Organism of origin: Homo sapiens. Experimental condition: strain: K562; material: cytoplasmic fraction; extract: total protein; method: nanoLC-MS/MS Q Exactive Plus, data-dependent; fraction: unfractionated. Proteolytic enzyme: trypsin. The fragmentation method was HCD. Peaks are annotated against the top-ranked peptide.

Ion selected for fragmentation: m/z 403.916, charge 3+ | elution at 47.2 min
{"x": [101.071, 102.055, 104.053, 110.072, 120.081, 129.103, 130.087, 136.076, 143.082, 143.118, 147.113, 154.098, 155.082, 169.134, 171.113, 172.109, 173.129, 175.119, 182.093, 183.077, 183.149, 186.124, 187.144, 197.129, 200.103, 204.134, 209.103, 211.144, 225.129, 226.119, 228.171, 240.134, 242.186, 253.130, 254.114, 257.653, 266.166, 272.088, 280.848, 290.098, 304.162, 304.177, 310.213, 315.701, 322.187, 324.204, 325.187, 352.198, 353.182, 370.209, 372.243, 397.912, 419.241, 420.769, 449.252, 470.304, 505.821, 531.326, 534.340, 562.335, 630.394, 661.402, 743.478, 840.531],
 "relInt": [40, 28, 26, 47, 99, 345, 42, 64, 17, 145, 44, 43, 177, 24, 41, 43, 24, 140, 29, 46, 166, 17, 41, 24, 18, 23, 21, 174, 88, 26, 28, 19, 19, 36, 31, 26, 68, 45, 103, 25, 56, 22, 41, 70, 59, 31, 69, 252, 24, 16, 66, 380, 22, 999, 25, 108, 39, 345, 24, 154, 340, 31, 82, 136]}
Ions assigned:
101.071,a1
102.055,imm(E)
143.082,internal-AA
143.118,internal-AV-CO
169.134,internal-VP-CO
171.113,internal-AV
172.109,a2
175.119,y1
182.093,b2-H2O
183.077,b2-NH3
183.149,internal-PL-CO
197.129,internal-VP
200.103,b2
211.144,internal-PL
228.171,internal-VK
253.130,b3-H2O
254.114,b3-NH3
257.653,y4-NH3(2+)
266.166,y4(2+)
304.162,y2
310.213,internal-VPL
315.701,y5(2+)
352.198,b4-H2O
353.182,b4-NH3
370.209,b4
372.243,y6(2+)
397.912,prec-H2O(3+)
420.769,y7(2+)
449.252,b5-H2O
470.304,y8(2+)
505.821,y9(2+)
531.326,y4
562.335,b6-H2O
630.394,y5
661.402,b7-H2O
743.478,y6
840.531,y7
Candidates:
1. QAAVPLVKVER, very strong
Theoretical neutral mass: 1208.7241 Da; Matched intensity: 73%; Protein match: Genetic suppressor element 1 (GSE1, Q14687); Position in protein: 617-627; Neutral mass: 1208.726 Da